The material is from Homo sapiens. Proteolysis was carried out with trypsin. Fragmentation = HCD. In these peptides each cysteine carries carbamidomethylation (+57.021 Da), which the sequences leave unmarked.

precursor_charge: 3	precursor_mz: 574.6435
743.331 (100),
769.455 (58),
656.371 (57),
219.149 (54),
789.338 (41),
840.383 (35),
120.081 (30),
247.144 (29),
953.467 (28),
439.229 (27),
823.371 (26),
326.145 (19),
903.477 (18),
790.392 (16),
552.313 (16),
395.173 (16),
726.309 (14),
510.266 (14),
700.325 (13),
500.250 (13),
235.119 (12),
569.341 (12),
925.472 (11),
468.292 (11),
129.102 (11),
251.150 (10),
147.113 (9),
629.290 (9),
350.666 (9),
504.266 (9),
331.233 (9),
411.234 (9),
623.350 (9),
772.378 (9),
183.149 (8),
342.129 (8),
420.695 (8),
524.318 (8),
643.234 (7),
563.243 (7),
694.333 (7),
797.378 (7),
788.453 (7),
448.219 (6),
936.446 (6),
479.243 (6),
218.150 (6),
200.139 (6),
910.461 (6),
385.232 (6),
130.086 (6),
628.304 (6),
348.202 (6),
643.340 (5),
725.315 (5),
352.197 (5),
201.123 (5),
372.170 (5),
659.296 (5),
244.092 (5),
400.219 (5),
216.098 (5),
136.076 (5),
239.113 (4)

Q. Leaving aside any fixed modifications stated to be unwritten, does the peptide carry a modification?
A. Yes: carbamylation on the N-terminus.

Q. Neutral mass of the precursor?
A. (m/z − 1.00728) × 3 = 1720.909 Da.

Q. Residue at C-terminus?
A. Lysine [K].

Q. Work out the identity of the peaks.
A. y1+ = 147.11; y2+ = 218.15; y3+ = 331.23; y4+ = 468.29; y5+ = 569.34; y6+ = 656.37; y7+ = 769.46; y7++ = 385.23; b2+ = 244.09; b5+ = 628.30; b6+ = 743.33; b6++ = 372.17; b7+ = 840.38; b7++ = 420.70; b8+ = 953.47; y1-H2O+ = 129.10; y1-NH3+ = 130.09; y2-H2O+ = 200.14; y2-NH3+ = 201.12; y5-NH3+ = 552.31; b6-H2O+ = 725.32; b6-NH3+ = 726.31; b8-NH3+ = 936.45; a2+ = 216.10; a8+ = 925.47; TH internal = 239.11; HL internal = 251.15; STH internal = 326.15; THL internal = 352.20; ISTH internal = 439.23

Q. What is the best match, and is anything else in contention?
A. [Carbamyl]-AELRDDPIISTHLAK 0.99

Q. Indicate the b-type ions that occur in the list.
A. b2, b5, b6, b7 and b8.

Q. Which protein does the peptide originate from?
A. 26S proteasome non-ATPase regulatory subunit 11 (PSMD11, O00231), residues 311 to 325.